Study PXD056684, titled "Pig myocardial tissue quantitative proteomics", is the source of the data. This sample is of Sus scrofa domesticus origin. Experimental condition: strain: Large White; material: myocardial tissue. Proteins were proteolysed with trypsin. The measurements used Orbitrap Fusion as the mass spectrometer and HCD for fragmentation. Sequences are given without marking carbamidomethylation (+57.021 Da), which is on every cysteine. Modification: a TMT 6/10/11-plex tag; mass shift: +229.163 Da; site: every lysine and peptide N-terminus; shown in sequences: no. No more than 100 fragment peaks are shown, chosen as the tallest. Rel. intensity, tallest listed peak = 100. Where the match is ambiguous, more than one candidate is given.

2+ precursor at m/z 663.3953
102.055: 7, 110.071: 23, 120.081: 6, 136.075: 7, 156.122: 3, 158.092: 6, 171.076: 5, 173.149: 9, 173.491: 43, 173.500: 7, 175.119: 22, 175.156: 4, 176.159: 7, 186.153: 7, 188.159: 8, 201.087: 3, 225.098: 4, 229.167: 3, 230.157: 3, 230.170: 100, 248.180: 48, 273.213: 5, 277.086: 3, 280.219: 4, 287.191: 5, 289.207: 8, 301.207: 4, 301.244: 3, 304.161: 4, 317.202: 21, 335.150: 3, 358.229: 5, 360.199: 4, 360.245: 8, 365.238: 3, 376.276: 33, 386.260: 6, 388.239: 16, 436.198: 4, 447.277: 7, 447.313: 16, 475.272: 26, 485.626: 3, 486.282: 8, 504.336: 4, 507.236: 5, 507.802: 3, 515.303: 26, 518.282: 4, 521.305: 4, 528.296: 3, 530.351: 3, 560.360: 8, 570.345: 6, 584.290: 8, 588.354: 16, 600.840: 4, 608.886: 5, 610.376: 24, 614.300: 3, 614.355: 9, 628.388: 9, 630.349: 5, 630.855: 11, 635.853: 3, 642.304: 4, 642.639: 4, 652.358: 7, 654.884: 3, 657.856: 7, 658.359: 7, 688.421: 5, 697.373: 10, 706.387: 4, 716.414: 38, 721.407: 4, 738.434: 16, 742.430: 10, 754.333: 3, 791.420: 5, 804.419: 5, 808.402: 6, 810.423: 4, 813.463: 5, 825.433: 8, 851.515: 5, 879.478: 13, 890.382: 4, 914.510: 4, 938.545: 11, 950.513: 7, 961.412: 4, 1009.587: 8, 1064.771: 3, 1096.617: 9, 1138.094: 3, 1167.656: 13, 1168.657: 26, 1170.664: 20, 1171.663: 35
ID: SASIQYAK, probability 0.99
Formula: C54[13C]8H102N12[15N]2O17 | Calculated monoisotopic mass: 1324.7756 Da | Observed mass: 1324.776 Da | Stretches of unproven order: none
What each peak is: 376.28 = y1, 447.31 = y2, 610.38 = y3, 738.43 = y4, 851.52 = y5, 938.55 = y6, 1009.59 = y7, 317.20 = b1, 388.24 = b2, 475.27 = b3, 588.35 = b4, 716.41 = b5, 879.48 = b6, 950.51 = b7, 721.41 = y4-NH3, 570.35 = b4-H2O, 289.21 = a1, 360.25 = a2, 447.28 = a3, 560.36 = a4, 688.42 = a5, 654.88 = precursor-NH3^2, 136.08 = imm Y, 230.17 = intact tag